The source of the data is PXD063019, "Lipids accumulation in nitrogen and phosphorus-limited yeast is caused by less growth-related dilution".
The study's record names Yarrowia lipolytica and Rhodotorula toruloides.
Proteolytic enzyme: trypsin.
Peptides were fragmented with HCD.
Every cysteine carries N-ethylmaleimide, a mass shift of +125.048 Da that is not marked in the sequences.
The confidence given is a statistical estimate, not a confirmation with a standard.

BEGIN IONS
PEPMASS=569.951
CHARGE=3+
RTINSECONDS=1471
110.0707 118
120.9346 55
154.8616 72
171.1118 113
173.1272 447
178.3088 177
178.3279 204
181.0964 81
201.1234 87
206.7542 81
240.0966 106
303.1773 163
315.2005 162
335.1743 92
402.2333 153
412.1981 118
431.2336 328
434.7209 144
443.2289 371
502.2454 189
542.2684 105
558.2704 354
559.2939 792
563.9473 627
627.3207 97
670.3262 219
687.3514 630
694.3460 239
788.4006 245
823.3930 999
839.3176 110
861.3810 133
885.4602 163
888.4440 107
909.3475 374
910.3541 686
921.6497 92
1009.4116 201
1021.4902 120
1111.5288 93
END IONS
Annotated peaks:
110.0707  immonium H
173.1272  a(2)
201.1234  b(2)
303.1773  y(2)
412.1981  b(7)++
431.2336  y(3)
434.7209  y(7)-NH3++
443.2289  y(7)++
502.2454  b(9)-H2O++
542.2684  y(4)-NH3
559.2939  y(4)
563.9473  precursor-H2O+++
670.3262  y(5)-NH3
687.3514  y(5)
694.3460  b(6)
788.4006  y(6)
823.3930  b(7)
885.4602  y(7)
1021.4902  b(9)
Possible identities: {"SIQHLDEPTQQQQR": 0.99}
Modified residues: none
Monoisotopic mass: 1706.8336 Da
Share of listed intensity explained: 63%
Cleavages seen: 8 of 13
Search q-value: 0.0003
Order not fixed by the main ion series: S1-I2, Q3-D6, Q13-R14